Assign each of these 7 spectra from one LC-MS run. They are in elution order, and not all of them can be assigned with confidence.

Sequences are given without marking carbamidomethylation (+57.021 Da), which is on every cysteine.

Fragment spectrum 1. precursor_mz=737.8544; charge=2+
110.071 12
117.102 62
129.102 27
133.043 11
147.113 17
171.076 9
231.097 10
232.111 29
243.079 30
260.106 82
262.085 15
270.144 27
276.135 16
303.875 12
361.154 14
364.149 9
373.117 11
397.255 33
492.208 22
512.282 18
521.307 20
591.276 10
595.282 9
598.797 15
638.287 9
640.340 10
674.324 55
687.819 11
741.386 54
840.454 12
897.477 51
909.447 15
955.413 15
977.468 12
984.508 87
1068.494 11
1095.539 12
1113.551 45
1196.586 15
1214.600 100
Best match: VCTESGVTQDHIK as its M+1 isotope
ID confidence: 99%
Not ruled out: none close
Explained intensity: 66%
Cleavages seen: 11 of 12
Observed mass: 1473.694 Da (M+1 peak)
What each peak is:
| m/z | ion |
|---|---|
| 110.071 | imm H |
| 129.102 | y1-H2O |
| 133.043 | imm C(cam) |
| 147.113 | y1 |
| 231.097 | internal-TE |
| 232.111 | a2 |
| 260.106 | b2 |
| 262.085 | internal-CT |
| 361.154 | b3 |
| 397.255 | y3 |
| 512.282 | y4 |
| 598.797 | y11-H2O^2 |
| 640.340 | y5 |
| 687.819 | y12^2 |
| 741.386 | y6 |
| 840.454 | y7 |
| 897.477 | y8 |
| 984.508 | y9 |
| 1095.539 | y10-H2O |
| 1113.551 | y10 |
| 1196.586 | y11-H2O |
| 1214.600 | y11 |

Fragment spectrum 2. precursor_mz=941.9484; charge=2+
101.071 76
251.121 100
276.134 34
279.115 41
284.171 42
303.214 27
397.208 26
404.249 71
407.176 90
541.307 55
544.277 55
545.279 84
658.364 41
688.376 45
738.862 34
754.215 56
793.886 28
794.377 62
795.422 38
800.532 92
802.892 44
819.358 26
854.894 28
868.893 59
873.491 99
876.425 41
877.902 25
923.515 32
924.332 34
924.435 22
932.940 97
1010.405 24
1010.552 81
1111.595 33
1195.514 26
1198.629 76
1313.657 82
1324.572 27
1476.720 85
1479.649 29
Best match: MFQYDSTHGKFHGTVK
ID confidence: 99%
Not ruled out: none close
Explained intensity: 71%
Cleavages seen: 13 of 15
Observed mass: 1881.882 Da
What each peak is:
| m/z | ion |
|---|---|
| 101.071 | imm Q |
| 251.121 | a2 |
| 276.134 | internal-FQ |
| 279.115 | b2 |
| 404.249 | y4 |
| 407.176 | b3 |
| 541.307 | y5 |
| 688.376 | y6 |
| 738.862 | y13^2 |
| 793.886 | y14-H2O^2 |
| 794.377 | y14-NH3^2 |
| 802.892 | y14^2 |
| 819.358 | b14^2 |
| 868.893 | b15^2 |
| 873.491 | y8 |
| 876.425 | y15^2 |
| 932.940 | precursor-H2O^2 |
| 1010.405 | b8 |
| 1010.552 | y9 |
| 1111.595 | y10 |
| 1195.514 | b10 |
| 1198.629 | y11 |
| 1313.657 | y12 |
| 1324.572 | b11-H2O |
| 1476.720 | y13 |
| 1479.649 | b12 |

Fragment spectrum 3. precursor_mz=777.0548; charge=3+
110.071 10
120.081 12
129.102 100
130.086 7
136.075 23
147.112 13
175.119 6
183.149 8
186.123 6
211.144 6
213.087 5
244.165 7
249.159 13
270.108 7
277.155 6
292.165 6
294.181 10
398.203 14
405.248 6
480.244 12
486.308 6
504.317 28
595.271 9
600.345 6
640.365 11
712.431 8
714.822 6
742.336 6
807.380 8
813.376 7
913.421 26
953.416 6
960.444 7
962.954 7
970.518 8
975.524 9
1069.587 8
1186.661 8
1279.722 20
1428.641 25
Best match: LYKVPDGKPENQFAFN[Deamidated]GEFK
ID confidence: 99%
Not ruled out: none close
Explained intensity: 75%
Cleavages seen: 12 of 19
Observed mass: 2328.143 Da
What each peak is:
| m/z | ion |
|---|---|
| 120.081 | imm F |
| 129.102 | y1-H2O |
| 130.086 | y1-NH3 |
| 136.075 | imm Y |
| 147.112 | y1 |
| 186.123 | internal-GK |
| 213.087 | internal-PD |
| 249.159 | a2 |
| 270.108 | internal-PDG |
| 277.155 | b2 |
| 292.165 | internal-YK |
| 294.181 | y2 |
| 398.203 | internal-PDGK |
| 405.248 | b3 |
| 480.244 | y4 |
| 486.308 | b4-H2O |
| 504.317 | b4 |
| 595.271 | y5 |
| 714.822 | y12^2 |
| 742.336 | y6 |
| 807.380 | y14^2 |
| 813.376 | y7 |
| 913.421 | y16^2 |
| 960.444 | y8 |
| 962.954 | y17^2 |
| 1428.641 | y12 |

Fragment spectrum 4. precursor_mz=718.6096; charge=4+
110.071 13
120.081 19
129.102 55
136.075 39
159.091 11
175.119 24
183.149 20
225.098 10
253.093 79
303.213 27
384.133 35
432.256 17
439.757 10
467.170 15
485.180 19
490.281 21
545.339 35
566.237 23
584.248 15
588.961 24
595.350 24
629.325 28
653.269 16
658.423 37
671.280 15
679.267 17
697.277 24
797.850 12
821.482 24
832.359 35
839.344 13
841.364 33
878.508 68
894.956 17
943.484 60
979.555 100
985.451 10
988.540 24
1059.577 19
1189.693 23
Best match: DHMTVSWKPPADDGGSPITGYLLEKR as its M+1 isotope
ID confidence: 99%
Not ruled out: none close
Explained intensity: 82%
Cleavages seen: 17 of 25
Observed mass: 2870.409 Da (M+1 peak)
What each peak is:
| m/z | ion |
|---|---|
| 110.071 | imm H |
| 136.075 | imm Y |
| 159.091 | imm W |
| 175.119 | y1 |
| 225.098 | a2 |
| 253.093 | b2 |
| 303.213 | y2 |
| 384.133 | b3 |
| 432.256 | y3 |
| 439.757 | y7^2 |
| 467.170 | b4-H2O |
| 485.180 | b4 |
| 490.281 | y8^2 |
| 545.339 | y4 |
| 566.237 | b5-H2O |
| 584.248 | b5 |
| 595.350 | y10^2 |
| 629.325 | y18^3 |
| 653.269 | b6-H2O |
| 658.423 | y5 |
| 671.280 | b6 |
| 797.850 | b15^2 |
| 821.482 | y6 |
| 832.359 | b16-H2O^2 |
| 839.344 | b7-H2O |
| 841.364 | b16^2 |
| 878.508 | y7 |
| 894.956 | y17^2 |
| 943.484 | y18^2 |
| 979.555 | y8 |
| 985.451 | b8 |
| 1189.693 | y10 |

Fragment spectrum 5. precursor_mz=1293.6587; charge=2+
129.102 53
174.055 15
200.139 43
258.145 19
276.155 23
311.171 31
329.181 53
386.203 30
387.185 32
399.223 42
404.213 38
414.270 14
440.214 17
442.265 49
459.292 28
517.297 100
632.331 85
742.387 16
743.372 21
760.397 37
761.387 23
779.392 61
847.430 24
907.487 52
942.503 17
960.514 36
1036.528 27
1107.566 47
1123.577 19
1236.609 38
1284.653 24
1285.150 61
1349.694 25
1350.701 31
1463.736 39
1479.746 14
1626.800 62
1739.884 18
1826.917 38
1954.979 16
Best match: AKELW[Trp->Kynurenin]QSIYNLEAEKFDLQEK
ID confidence: 90%
Not ruled out: none close
Explained intensity: 87%
Cleavages seen: 17 of 20
Observed mass: 2585.303 Da
What each peak is:
| m/z | ion |
|---|---|
| 129.102 | y1-H2O |
| 200.139 | b2 |
| 258.145 | y2-H2O |
| 276.155 | y2 |
| 311.171 | b3-H2O |
| 329.181 | b3 |
| 386.203 | y3-H2O |
| 387.185 | y3-NH3 |
| 404.213 | y3 |
| 414.270 | a4 |
| 442.265 | b4 |
| 517.297 | y4 |
| 742.387 | b6-H2O |
| 743.372 | b6-NH3 |
| 760.397 | b6 |
| 761.387 | y6-H2O |
| 779.392 | y6 |
| 847.430 | b7 |
| 907.487 | y7 |
| 942.503 | b8-H2O |
| 960.514 | b8 |
| 1036.528 | y8 |
| 1107.566 | y9 |
| 1123.577 | b9 |
| 1236.609 | y10 |
| 1284.653 | precursor-H2O^2 |
| 1285.150 | precursor-NH3^2 |
| 1349.694 | y11 |
| 1350.701 | b11 |
| 1463.736 | y12 |
| 1479.746 | b12 |
| 1626.800 | y13 |
| 1739.884 | y14 |
| 1826.917 | y15 |
| 1954.979 | b16 |

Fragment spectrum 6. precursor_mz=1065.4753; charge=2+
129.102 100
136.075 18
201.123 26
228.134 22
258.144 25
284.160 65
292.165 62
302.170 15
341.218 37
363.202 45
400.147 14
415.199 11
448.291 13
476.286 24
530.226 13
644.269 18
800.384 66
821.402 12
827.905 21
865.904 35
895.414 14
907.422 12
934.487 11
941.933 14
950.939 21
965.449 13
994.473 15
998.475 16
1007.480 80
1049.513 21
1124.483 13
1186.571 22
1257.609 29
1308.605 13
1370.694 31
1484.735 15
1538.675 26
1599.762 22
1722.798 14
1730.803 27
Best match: YKAISEELDHALNDMTS[Phospho]I
ID confidence: 50%
Not ruled out: YKAISEELDHALNDMT[Phospho]SI 50%
Observed mass: 2128.936 Da
What each peak is under the best match:
| m/z | ion |
|---|---|
| 136.075 | imm Y |
| 201.123 | y2-H3PO4 |
| 228.134 | internal-LN |
| 292.165 | b2 |
| 302.170 | y3-H3PO4 |
| 363.202 | b3 |
| 400.147 | y3 |
| 448.291 | a4 |
| 476.286 | b4 |
| 800.384 | b14^2 |
| 821.402 | b7 |
| 865.904 | b15^2 |
| 907.422 | b16-H2O^2 |
| 934.487 | b8 |
| 950.939 | b17-H3PO4^2 |
| 1049.513 | b9 |
| 1186.571 | b10 |
| 1257.609 | b11 |
| 1370.694 | b12 |
| 1484.735 | b13 |
| 1599.762 | b14 |
| 1730.803 | b15 |

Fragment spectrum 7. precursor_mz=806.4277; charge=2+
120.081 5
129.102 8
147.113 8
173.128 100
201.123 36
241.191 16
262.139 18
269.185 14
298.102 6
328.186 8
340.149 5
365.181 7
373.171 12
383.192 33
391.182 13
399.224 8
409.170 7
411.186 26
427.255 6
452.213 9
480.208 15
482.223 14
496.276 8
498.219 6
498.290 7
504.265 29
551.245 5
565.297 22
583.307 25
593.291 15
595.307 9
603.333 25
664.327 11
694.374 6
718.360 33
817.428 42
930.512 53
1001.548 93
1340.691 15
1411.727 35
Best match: SLAD[Dehydrated]ELALVDVLEDK
ID confidence: 75%
Not ruled out: SLADE[Dehydrated]LALVDVLEDK 10%
Observed mass: 1610.841 Da
What each peak is under the best match:
| m/z | ion |
|---|---|
| 129.102 | y1-H2O |
| 147.113 | y1 |
| 173.128 | a2 |
| 201.123 | b2 |
| 262.139 | y2 |
| 298.102 | internal-AD[Dehydrated]E |
| 328.186 | internal-LVD |
| 340.149 | internal-D[Dehydrated]EL |
| 373.171 | y3-H2O |
| 391.182 | y3 |
| 399.224 | internal-ALVD |
| 411.186 | internal-LAD[Dehydrated]E |
| 427.255 | internal-ELAL |
| 480.208 | b5-H2O |
| 498.219 | b5 |
| 504.265 | y4 |
| 593.291 | b6-H2O |
| 603.333 | y5 |
| 664.327 | b7-H2O |
| 718.360 | y6 |
| 817.428 | y7 |
| 930.512 | y8 |
| 1001.548 | y9 |
| 1340.691 | y12 |
| 1411.727 | y13 |

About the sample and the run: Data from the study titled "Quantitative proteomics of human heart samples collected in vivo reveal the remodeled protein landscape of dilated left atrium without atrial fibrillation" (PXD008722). The sample analysed here came from Homo sapiens. Experimental condition: material: right atrium biopsy; clinical group: mitral valve regurgitation; fraction: 3. Enzyme used for proteolysis: trypsin. Measured on Q Exactive (HCD).